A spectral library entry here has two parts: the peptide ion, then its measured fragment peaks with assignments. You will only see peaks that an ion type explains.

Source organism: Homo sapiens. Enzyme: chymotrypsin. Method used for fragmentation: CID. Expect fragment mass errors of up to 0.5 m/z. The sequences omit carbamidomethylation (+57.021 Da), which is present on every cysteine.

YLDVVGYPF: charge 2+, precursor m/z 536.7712
263.16 55 y2
392.15 3 b3
426.28 6 y3
463.31 5 a4
483.23 89 y4
484.22 15 y4 isotope
491.24 23 b4
492.16 3 b4 isotope
562.32 3 a5
582.27 27 y5
583.31 5 y5 isotope
590.32 100 b5
591.29 14 b5 isotope
647.32 7 b6
648.27 2 b6 isotope
782.39 2 a7
792.36 3 b7-H2O
796.44 4 y7
810.40 57 b7
811.39 13 b7 isotope
907.44 3 b8
Estimated confidence: 0.99

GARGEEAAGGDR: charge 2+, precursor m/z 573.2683
175.09 18 y1
285.19 31 b3
342.20 19 b4
387.15 12 y4-NH3
404.10 15 y4
443.18 16 a5
458.23 20 y5-NH3
471.17 17 b5
475.23 13 y5
509.29 18 y10++
529.23 24 y6-NH3
546.33 65 y6
547.29 21 y6 isotope
564.16 100 precursor-H2O++
600.29 42 b6
657.33 11 y7-H2O
675.30 31 y7
742.32 21 b8
799.44 14 b9
861.44 44 y9
862.35 13 y9 isotope
971.45 81 b11
972.45 29 b11 isotope
Estimated confidence: 0.99

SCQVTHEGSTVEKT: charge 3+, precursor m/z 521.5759
248.09 23 y2 or b2
475.33 11 b4
515.49 70 precursor-H2O+++
544.99 22 y10++
577.25 10 y5
658.50 100 y12++ or b12++
722.51 7 b13++
824.35 12 b7-H2O
Estimated confidence: 0.99

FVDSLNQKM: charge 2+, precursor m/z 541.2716
219.15 34 a2
247.18 25 b2
362.11 8 b3
389.25 6 y3-NH3
520.27 27 y4
521.35 9 y4 isotope
532.68 100 precursor-H2O++
562.23 11 b5
720.36 17 y6
804.35 11 b7
835.40 95 y7
836.41 59 y7 isotope
917.45 19 y8-NH3
918.46 7 y8-NH3 isotope
932.54 12 b8
Estimated confidence: 0.99